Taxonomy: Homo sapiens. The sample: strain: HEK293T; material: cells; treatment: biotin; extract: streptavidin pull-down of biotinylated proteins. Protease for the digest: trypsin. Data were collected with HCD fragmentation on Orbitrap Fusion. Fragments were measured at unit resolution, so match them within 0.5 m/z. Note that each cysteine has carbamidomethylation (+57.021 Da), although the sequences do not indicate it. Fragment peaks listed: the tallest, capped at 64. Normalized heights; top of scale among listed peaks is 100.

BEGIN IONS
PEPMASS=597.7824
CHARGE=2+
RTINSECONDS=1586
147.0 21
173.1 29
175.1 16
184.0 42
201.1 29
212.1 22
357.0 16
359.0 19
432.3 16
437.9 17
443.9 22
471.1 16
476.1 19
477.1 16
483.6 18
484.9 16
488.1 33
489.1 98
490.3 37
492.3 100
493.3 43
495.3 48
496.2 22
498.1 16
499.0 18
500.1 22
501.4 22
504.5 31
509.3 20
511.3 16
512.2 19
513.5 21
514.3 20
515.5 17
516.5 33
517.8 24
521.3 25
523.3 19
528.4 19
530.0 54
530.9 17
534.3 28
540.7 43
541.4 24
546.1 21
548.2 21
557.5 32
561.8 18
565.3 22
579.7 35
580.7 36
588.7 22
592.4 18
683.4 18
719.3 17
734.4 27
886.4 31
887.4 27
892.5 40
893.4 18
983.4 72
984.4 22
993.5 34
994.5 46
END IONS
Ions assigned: 147.0 -> y1, 184.0 -> a2, 212.1 -> b2, 443.9 -> y8++, 471.1 -> y4-H2O, 489.1 -> y4, 490.3 -> y4 13C, 492.3 -> y9++, 540.7 -> y10++, 588.7 -> precursor-H2O++, 886.4 -> y8, 983.4 -> y9, 984.4 -> y9 13C
Top hit: NPPPNADPNMK
Reliability: 65%
Next best: none
Observed mass: 1193.550 Da